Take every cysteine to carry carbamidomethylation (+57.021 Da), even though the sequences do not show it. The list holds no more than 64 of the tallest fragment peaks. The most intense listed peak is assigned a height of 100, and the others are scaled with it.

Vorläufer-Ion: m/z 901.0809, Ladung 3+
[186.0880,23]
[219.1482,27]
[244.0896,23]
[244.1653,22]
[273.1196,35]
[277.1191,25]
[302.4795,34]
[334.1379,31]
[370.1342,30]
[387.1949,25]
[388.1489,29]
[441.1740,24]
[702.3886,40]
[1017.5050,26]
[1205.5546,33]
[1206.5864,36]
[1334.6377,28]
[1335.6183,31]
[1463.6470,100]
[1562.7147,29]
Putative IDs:
  SGQDAFVFESAVEESTDAESGSARPK: fairly high
Calculated monoisotopic mass: 2700.2151 Da
Mass error: +2.1 ppm
Backbone bonds with an ion: 9 of 25
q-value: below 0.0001
Order taken from the database: S1-Q3, A5-A11, S15-T16, D17-E19, S20-R24, P25-K26
Peak identities:
1463.6470 → y14
702.3886 → y7
273.1196 → b3
1205.5546 → y12
334.1379 → internal DAF
370.1342 → b4-18
1562.7147 → y15
388.1489 → b4
1334.6377 → y13
1017.5050 → y10
277.1191 → internal FE
441.1740 → b5-18
186.0880 → internal GQ
244.1653 → y2

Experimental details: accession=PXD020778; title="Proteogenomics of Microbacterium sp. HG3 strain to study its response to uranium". The origin of the sample is Microbacterium sp. Sample details: strain: HG3. Protease used: trypsin. Run on Q Exactive HF.